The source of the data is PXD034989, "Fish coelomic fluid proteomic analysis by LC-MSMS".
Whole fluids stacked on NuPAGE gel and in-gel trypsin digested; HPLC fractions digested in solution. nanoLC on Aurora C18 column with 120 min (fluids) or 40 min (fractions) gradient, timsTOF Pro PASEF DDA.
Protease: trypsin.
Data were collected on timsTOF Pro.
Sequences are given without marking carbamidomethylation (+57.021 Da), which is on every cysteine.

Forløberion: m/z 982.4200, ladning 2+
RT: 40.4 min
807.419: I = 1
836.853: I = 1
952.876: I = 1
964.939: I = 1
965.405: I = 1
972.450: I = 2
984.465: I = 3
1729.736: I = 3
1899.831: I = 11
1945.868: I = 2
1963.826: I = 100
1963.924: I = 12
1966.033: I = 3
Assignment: SFGSGEM(ox)VCGERPMFEK
Confidence: 60%
Close rivals: something unlisted - 40%
Precursor neutral mass: 1962.825 Da
Matched peaks:
1963.826: parent
1729.736: y15
807.419: y6
836.853: y14++